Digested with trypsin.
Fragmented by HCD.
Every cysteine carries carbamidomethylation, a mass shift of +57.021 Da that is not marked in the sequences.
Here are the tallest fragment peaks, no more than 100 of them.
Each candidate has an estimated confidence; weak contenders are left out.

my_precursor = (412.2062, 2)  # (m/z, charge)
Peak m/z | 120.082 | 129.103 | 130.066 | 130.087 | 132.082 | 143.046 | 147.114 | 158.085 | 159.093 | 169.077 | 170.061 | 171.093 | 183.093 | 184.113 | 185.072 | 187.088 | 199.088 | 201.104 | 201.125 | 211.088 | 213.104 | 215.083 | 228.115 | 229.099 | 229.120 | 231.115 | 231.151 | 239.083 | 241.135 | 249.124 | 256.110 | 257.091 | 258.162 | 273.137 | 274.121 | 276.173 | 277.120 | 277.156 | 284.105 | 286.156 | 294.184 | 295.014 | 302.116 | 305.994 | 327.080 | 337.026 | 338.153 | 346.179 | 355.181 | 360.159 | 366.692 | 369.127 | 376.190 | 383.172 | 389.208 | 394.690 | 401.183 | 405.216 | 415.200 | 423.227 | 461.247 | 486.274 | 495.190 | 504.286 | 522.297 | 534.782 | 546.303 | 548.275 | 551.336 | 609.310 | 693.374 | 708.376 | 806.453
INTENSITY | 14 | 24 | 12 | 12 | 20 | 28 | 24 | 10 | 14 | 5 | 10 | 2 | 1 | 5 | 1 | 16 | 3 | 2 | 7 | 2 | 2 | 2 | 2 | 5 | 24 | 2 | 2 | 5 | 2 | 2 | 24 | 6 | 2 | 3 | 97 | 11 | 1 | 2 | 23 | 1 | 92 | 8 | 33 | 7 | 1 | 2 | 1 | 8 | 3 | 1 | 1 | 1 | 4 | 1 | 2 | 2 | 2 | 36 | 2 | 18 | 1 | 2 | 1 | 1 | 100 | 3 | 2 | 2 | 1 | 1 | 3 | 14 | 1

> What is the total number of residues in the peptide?
It has 6 residues.

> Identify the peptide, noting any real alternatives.
N(deam)WVEFK, 0.99

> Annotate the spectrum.
120.082 = imm F | 129.103 = y1-H2O | 130.087 = y1-NH3 | 147.114 = y1 | 159.093 = imm W | 201.125 = VE-CO internal | 229.120 = VE internal | 249.124 = EF-CO internal | 258.162 = WV-CO internal | 274.121 = a2 | 276.173 = y2-H2O | 277.120 = EF internal | 277.156 = y2-NH3 | 284.105 = b2-H2O | 286.156 = WV internal | 294.184 = y2 | 302.116 = b2 | 346.179 = y5-NH3++ | 376.190 = VEF internal | 383.172 = b3-H2O | 401.183 = b3 | 405.216 = y3-H2O | 415.200 = WVE internal | 423.227 = y3 | 504.286 = y4-H2O | 522.297 = y4 | 708.376 = y5

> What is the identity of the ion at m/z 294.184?
The signal at m/z 294.184 corresponds to y2, namely the last 2 residues (FK), charge 1+.

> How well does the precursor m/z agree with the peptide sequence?
The error is +8.1 ppm, given a calculated m/z of 412.2029.

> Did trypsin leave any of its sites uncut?
No missed sites.